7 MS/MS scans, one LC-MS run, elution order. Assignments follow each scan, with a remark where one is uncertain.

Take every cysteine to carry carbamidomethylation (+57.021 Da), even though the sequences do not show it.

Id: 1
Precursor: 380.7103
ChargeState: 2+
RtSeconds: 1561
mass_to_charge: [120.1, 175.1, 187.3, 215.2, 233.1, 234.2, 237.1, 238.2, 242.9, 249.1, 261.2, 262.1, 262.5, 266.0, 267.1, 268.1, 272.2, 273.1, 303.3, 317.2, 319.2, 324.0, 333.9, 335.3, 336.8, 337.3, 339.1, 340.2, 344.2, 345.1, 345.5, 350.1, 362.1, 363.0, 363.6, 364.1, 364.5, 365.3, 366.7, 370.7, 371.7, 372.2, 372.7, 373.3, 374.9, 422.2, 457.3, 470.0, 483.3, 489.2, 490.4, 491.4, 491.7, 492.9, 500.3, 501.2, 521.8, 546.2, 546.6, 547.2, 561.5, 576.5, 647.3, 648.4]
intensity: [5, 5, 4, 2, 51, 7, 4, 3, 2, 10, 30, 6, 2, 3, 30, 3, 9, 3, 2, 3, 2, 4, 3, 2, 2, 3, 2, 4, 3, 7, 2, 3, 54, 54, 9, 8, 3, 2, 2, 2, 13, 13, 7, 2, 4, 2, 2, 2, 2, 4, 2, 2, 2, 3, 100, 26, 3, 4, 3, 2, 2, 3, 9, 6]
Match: LFGGGGPR (confidence 50%); else something unlisted (confidence 50%)
Observed mass: 759.406 Da
Ions assigned: 120.1 [imm. F], 175.1 [y1], 233.1 [a2], 261.2 [b2], 272.2 [y2], 371.7 [prec-H2O^2], 483.3 [y6-NH3], 489.2 [b6], 490.4 [b6 isotope], 500.3 [y6], 501.2 [y6 isotope], 647.3 [y7]

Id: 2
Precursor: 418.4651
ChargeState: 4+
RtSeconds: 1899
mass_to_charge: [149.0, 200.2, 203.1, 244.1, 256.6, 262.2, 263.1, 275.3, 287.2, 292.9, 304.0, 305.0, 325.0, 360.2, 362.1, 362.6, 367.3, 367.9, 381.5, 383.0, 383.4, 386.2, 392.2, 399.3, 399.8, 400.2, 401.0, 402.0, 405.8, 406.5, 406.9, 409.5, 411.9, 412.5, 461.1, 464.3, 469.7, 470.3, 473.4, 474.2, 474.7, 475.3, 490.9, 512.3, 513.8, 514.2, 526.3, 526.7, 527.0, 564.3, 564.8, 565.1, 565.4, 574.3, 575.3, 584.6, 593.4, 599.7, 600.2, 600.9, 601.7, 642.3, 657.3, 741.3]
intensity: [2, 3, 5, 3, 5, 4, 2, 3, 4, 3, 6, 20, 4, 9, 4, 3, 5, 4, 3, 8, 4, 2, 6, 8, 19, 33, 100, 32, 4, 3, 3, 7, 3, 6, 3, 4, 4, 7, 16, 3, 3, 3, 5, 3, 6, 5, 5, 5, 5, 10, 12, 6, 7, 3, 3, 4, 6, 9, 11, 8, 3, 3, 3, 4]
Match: no peptide assigned
Observed mass: 1669.831 Da

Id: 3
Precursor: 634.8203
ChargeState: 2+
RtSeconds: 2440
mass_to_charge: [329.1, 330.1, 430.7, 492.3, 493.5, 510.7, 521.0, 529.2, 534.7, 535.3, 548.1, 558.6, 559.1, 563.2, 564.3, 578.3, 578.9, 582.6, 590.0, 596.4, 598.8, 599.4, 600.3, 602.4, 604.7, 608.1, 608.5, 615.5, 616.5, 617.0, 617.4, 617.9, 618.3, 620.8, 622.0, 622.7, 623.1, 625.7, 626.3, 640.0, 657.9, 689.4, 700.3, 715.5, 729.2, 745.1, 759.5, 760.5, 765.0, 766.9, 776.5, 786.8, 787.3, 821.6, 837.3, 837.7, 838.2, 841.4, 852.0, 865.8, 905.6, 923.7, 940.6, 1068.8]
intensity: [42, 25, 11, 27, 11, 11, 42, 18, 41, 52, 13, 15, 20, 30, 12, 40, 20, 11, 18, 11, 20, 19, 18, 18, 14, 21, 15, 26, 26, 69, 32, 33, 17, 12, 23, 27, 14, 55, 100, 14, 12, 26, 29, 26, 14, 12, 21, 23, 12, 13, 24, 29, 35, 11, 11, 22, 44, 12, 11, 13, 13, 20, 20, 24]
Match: not identified
Observed mass: 1267.626 Da

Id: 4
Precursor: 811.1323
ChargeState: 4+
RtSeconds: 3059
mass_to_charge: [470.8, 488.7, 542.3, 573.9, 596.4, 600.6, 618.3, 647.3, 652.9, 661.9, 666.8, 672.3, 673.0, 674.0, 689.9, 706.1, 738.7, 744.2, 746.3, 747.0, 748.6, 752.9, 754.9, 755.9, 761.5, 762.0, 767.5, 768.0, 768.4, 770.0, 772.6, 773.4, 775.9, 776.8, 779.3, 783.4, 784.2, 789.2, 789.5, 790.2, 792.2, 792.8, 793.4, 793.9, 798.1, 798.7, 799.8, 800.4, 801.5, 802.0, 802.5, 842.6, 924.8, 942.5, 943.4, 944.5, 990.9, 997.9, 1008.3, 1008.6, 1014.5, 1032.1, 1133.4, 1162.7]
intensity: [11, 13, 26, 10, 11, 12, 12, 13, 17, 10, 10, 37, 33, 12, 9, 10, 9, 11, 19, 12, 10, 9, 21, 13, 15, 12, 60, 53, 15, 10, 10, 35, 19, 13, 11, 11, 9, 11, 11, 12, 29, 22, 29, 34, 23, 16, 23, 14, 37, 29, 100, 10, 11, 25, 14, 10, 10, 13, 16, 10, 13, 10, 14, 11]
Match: no peptide assigned
Observed mass: 3240.500 Da

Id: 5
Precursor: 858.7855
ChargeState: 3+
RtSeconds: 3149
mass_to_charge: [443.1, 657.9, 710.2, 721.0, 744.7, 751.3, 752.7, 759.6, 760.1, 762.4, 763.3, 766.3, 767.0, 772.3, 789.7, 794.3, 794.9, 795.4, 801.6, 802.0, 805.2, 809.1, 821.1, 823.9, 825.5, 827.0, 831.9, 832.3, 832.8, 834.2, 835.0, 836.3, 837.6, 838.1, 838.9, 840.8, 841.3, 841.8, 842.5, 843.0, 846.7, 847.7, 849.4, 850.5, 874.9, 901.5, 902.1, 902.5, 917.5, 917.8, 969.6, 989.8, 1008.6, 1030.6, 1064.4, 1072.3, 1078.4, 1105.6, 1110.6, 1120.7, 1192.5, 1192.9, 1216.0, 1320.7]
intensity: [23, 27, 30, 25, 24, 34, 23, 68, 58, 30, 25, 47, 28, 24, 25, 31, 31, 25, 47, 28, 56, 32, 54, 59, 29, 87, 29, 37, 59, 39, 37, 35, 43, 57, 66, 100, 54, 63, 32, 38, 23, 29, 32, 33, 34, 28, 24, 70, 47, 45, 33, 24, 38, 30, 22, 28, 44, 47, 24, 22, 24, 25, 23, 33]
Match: not identified
Observed mass: 2573.335 Da

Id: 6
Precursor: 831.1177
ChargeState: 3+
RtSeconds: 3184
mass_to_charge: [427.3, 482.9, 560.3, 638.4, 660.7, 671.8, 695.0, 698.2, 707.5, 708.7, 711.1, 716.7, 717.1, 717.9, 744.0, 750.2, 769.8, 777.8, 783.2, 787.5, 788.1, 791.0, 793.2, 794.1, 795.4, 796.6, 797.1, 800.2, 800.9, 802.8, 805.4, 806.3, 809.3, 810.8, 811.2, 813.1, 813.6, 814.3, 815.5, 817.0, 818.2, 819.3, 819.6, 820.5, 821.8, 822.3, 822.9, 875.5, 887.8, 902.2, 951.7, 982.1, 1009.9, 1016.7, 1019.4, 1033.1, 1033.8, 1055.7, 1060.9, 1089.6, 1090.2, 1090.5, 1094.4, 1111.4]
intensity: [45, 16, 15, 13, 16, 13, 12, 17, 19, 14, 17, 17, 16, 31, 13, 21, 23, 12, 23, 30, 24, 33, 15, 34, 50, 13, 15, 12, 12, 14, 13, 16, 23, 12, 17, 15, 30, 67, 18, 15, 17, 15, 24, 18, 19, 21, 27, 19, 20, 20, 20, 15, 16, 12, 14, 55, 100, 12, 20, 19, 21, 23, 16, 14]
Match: no reliable match
Observed mass: 2490.331 Da

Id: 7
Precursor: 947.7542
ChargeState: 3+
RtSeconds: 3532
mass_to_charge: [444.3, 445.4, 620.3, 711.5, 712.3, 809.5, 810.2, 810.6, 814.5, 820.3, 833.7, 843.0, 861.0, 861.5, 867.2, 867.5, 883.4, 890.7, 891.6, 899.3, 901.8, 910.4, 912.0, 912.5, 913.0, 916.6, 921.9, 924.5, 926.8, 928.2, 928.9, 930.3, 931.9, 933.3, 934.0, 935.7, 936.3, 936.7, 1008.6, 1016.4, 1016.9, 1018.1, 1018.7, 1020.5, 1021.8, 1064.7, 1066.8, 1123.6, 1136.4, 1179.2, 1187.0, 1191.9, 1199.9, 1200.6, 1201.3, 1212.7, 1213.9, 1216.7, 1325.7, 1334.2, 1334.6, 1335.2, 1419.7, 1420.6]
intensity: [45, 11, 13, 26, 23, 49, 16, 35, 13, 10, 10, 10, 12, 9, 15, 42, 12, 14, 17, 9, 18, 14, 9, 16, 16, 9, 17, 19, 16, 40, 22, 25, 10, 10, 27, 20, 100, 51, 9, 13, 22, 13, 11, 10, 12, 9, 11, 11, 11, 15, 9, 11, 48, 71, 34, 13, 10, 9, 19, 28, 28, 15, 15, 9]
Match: unidentified
Observed mass: 2840.241 Da

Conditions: The sample was taken from Arabidopsis thaliana. Conditions of this sample: strain: Col-0; material: seedlings; time: 12 days growth; extract: Strep-Tactin affinity purification of TST-AGO1 complexes. Protease for the digest: trypsin. Acquired on Orbitrap Fusion with CID. MS2 resolution: low (0.5 m/z tolerance).